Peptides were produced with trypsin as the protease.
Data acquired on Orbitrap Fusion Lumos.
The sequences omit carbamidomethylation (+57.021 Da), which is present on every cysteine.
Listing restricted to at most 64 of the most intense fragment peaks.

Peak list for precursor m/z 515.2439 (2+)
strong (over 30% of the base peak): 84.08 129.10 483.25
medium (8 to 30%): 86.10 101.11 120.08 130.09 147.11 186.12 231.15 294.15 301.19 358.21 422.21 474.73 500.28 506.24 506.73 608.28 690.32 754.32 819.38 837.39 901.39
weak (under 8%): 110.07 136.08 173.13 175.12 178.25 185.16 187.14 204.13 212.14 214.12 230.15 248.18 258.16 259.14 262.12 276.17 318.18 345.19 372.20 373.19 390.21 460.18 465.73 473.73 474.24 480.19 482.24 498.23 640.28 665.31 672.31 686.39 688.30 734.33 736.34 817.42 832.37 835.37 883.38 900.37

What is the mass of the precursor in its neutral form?
Mass (neutral) 1028.473 Da, computed as (m/z − 1.00728) × 2.

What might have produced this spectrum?
1. KFNW(diox)GAM(ox)K 90%

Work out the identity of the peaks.
84.08 = imm K-NH3, 101.11 = a1, 120.08 = imm F, 129.10 = y1-H2O, 130.09 = y1-NH3, 147.11 = y1, 230.15 = y2-CH4SO, 248.18 = a2, 258.16 = b2-H2O, 259.14 = b2-NH3, 276.17 = b2, 294.15 = y2, 301.19 = y3-CH4SO, 358.21 = y4-CH4SO, 372.20 = b3-H2O, 373.19 = b3-NH3, 390.21 = b3, 422.21 = y4, 480.19 = FNW(diox) internal, 483.25 = p-CH4SO 2+, 506.24 = p-H2O 2+, 506.73 = p-NH3 2+, 608.28 = b4, 640.28 = y5, 665.31 = b5, 690.32 = y6-CH4SO, 736.34 = b6, 754.32 = y6, 819.38 = b7-CH4SO, 837.39 = y7-CH4SO, 883.38 = b7, 901.39 = y7

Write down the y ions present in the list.
y1, y2, y4, y5, y6 and y7.

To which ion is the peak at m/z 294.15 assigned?
m/z 294.15 is assigned as y2, that is, the last 2 residues (MK), charge 1+.

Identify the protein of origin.
Peptidase (CTM50_07805, A0A246EVP6), residues 209 to 216 (shared; other genes: 11).